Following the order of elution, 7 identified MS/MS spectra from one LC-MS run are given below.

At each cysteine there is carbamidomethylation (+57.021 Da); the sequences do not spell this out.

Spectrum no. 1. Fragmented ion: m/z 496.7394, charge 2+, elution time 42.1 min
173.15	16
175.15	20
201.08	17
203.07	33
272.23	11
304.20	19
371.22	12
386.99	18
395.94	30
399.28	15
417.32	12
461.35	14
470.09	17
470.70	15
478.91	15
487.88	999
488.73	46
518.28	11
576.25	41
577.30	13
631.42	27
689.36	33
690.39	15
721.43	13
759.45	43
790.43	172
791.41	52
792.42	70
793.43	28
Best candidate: AMTLDDAAGK - probable
Mods: none
Formula: C40H69N11O16S
Error: -0.2 ppm
Share of listed intensity explained: 77%
Measured neutral mass: 991.464 Da
Peak identities:
175.15,a2
203.07,b2
395.94,y8(2+)
487.88,parent-18(2+)
576.25,y6
577.30,y6 13C
689.36,y7
690.39,y7 13C
790.43,y8
791.41,y8 13C

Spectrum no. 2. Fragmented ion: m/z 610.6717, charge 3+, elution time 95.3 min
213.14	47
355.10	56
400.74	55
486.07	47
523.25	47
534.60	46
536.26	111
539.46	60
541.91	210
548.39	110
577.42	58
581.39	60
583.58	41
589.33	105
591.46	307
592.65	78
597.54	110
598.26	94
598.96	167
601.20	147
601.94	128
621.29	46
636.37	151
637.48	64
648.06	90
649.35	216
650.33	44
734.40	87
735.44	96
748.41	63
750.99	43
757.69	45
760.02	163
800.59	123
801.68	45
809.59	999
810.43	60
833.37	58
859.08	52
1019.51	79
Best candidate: IVVDELRQEVLSTNSK - confident
Mods: none
Formula: C78H136N22O28
Error: +2.1 ppm
Share of listed intensity explained: 55%
Measured neutral mass: 1828.993 Da
Peak identities:
213.14,b2
536.26,y5
541.91,b9(2+)
581.39,y10(2+)
591.46,b10(2+)
648.06,b11(2+)
649.35,y6
650.33,y6 13C
748.41,y7
750.99,y13-18(2+)
760.02,y13(2+)
800.59,y14-18(2+)
809.59,y14(2+)
859.08,y15(2+)

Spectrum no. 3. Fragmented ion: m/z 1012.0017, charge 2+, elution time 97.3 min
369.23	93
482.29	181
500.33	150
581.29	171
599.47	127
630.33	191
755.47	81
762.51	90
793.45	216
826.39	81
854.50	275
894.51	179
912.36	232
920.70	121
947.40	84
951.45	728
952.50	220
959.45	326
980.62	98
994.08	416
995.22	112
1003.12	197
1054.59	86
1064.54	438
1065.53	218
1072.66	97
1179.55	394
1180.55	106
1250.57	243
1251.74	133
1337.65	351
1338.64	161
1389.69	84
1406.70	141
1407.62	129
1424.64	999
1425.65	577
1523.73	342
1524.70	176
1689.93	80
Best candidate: SLDALVSSADLGTYGTHSTK - confident
Mods: none
Formula: C86H139N23O33
Error: -0.8 ppm
Share of listed intensity explained: 86%
Measured neutral mass: 2021.989 Da
Peak identities:
369.23,b4-18
482.29,b5-18
500.33,b5
581.29,b6-18
599.47,b6
630.33,y6
755.47,b8-18
762.51,y15(2+)
793.45,y7
826.39,b9-18
854.50,y17(2+)
894.51,y8
951.45,y9
952.50,y9 13C
959.45,b10
1003.12,parent-18(2+)
1054.59,b11-18
1064.54,y10
1065.53,y10 13C
1072.66,b11
1179.55,y11
1180.55,y11 13C
1250.57,y12
1251.74,y12 13C
1337.65,y13
1338.64,y13 13C
1406.70,y14-18
1424.64,y14
1425.65,y14 13C
1523.73,y15
1524.70,y15 13C
1689.93,y17-18

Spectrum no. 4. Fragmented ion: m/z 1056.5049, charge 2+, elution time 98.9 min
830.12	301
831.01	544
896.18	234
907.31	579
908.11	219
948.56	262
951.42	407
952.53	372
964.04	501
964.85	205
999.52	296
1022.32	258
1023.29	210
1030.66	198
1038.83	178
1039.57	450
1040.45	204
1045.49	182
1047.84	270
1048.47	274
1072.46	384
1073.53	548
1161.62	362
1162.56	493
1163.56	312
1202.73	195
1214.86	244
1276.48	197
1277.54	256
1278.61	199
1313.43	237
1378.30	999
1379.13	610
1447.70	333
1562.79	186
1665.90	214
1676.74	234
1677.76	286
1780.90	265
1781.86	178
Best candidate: SVLHNDGLDNVNCLIDGEK - probable
Mods: only the fixed ones
Formula: C87H142N26O33S
Error: -0.0 ppm
Share of listed intensity explained: 18%
Measured neutral mass: 2110.995 Da
Peak identities:
907.31,y16(2+)
948.56,y8
951.42,b9
1030.66,y9-17
1047.84,parent-18(2+)
1161.62,y10
1276.48,y11

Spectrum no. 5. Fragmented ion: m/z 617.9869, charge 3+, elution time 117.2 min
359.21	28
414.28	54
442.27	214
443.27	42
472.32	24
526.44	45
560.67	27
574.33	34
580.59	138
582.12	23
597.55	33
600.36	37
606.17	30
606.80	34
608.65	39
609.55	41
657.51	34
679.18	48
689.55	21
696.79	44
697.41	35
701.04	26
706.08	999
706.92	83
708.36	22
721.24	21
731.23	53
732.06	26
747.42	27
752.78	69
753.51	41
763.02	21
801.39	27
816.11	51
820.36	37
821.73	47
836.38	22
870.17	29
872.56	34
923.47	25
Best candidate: GGVDIPYVQGDSGIFVTK - probable
Mods: none
Formula: C84H130N20O27
Error: -1.4 ppm
Share of listed intensity explained: 52%
Measured neutral mass: 1850.939 Da
Peak identities:
442.27,b5
443.27,b5 13C
526.44,y10(2+)
657.51,y12(2+)
706.08,y13(2+)
801.39,b8
923.47,y9

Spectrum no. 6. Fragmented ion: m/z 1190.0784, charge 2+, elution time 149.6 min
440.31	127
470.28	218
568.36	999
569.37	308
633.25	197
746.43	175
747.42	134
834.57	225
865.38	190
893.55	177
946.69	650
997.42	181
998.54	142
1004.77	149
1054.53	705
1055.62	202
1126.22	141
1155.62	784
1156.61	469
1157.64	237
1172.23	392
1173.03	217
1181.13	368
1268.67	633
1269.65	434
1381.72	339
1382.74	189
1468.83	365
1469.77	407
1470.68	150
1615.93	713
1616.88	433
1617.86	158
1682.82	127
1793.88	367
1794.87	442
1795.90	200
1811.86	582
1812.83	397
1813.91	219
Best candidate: EGGEDYIFSLLTGYHEPPAGVK - confident
Mods: none
Formula: C109H159N25O35
Error: -0.3 ppm
Share of listed intensity explained: 82%
Measured neutral mass: 2378.142 Da
Peak identities:
470.28,b5-18
568.36,y6
569.37,y6 13C
633.25,b6-18
746.43,b7-18
834.57,y8
865.38,y16(2+)
893.55,b8-18
946.69,y17(2+)
997.42,y9
1054.53,y10
1055.62,y10 13C
1155.62,y11
1156.61,y11 13C
1181.13,parent-18(2+)
1268.67,y12
1269.65,y12 13C
1381.72,y13
1468.83,y14
1469.77,y14 13C
1615.93,y15
1616.88,y15 13C
1682.82,b15
1793.88,b16-18
1794.87,b16-18 13C
1811.86,b16
1812.83,b16 13C

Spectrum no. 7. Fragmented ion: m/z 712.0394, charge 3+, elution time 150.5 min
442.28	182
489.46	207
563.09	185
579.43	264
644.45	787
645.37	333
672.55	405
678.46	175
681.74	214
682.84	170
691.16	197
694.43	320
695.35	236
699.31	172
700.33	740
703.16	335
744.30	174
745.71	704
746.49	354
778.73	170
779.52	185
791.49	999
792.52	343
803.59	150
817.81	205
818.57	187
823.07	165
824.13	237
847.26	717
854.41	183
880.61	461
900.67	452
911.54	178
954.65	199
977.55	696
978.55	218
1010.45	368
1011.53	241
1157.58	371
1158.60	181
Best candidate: TLVQPCPDVFWFPIVSTK - probable
Mods: only the fixed ones
Formula: C102H152N22O26S
Error: -0.2 ppm
Share of listed intensity explained: 60%
Measured neutral mass: 2133.096 Da
Peak identities:
442.28,b4
489.46,y8(2+)
563.09,y9(2+)
579.43,b10(2+)
644.45,y6
645.37,y6 13C
672.55,b11(2+)
699.31,b6
745.71,b12(2+)
791.49,y7
792.52,y7 13C
847.26,y14(2+)
900.67,b15(2+)
977.55,y8
978.55,y8 13C
1010.45,b9
1011.53,b9 13C
1157.58,b10
1158.60,b10 13C

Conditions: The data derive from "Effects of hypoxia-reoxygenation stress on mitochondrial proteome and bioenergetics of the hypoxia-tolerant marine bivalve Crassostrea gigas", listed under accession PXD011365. Sample origin: Magallana gigas. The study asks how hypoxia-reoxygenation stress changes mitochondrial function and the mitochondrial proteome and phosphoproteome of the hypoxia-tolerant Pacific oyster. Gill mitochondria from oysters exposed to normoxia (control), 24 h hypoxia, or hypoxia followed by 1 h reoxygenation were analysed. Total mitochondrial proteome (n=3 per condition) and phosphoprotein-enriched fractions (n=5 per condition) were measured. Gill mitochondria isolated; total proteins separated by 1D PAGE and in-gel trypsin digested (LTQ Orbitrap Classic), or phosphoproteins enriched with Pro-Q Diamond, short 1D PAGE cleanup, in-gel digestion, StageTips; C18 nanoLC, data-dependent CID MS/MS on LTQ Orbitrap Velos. Sample conditions: material: gill mitochondria; extract: phosphoprotein-enriched mitochondrial proteins. Proteins were subjected to digestion with trypsin. Fragmentation method: CID. Fragment m/z values are accurate only to about 0.5.